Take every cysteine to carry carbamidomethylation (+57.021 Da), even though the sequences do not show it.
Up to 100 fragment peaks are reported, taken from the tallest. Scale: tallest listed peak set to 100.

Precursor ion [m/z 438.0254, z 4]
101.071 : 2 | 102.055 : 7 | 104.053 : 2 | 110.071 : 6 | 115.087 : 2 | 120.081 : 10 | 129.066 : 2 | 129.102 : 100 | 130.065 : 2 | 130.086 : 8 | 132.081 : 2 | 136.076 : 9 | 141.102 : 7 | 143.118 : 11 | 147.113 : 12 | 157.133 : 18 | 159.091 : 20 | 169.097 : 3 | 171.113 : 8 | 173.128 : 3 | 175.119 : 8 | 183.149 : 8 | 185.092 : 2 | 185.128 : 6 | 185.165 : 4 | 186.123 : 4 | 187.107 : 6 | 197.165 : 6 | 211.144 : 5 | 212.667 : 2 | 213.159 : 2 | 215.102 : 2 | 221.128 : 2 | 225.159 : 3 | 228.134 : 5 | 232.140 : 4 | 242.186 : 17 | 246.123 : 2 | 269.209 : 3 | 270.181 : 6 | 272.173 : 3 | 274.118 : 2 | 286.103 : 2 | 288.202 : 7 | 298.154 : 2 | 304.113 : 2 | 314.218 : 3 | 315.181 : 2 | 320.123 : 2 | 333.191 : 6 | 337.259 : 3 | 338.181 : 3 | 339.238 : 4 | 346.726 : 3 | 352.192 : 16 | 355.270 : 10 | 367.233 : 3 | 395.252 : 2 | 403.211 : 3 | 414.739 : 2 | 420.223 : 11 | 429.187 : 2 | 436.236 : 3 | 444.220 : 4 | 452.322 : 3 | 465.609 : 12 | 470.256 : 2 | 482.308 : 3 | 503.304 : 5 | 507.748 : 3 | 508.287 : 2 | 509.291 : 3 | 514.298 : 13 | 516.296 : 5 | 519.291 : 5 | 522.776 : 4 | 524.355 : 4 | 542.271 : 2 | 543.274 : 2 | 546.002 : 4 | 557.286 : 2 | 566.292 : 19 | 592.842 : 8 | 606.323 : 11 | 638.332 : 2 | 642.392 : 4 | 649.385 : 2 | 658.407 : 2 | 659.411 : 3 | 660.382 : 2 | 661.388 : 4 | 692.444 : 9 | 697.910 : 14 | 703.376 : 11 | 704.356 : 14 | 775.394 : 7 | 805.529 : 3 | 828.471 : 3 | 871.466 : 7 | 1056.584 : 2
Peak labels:
147.11 → y(1) +K
333.19 → y(2) +W
420.22 → y(3) +S
519.29 → y(4) +V
606.32 → y(5) +S
703.38 → y(6) +P
352.19 → y(6)²⁺
871.47 → y(8) +PA
436.24 → y(8)²⁺
1056.58 → y(10) +GK
592.84 → y(11)²⁺ +K
649.39 → y(12)²⁺ +I
697.91 → y(13)²⁺ +P
465.61 → y(13)³⁺
503.30 → y(14)³⁺ +I
546.00 → y(15)³⁺ +K
242.19 → b(2) +LK
355.27 → b(3) +I
452.32 → b(4) +P
129.10 → y(1)-H2O
130.09 → y(1)-NH3
315.18 → y(2)-H2O
225.16 → b(2)-NH3
337.26 → b(3)-H2O
314.22 → internal-KGK
339.24 → internal-KIP
524.36 → internal-PIKGK
159.09 → imm(W)
Plausible peptides: {"LKIPIKGKPAPSVSWK": "99%"}
Theoretical neutral mass: 1748.0713 Da; Precursor mass error: +0.7 ppm; Matched intensity: 48%; Cleavages seen: 13 of 15; From protein: Titin (TTN, Q8WZ42); Protein positions: 20929-20944; Taxon: Homo sapiens

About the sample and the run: Sample: Homo sapiens. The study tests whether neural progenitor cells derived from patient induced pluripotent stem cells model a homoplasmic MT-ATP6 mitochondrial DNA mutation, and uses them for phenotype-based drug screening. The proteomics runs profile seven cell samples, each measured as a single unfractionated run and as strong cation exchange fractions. Proteins were proteolysed with trypsin. How were the ions fragmented? By HCD.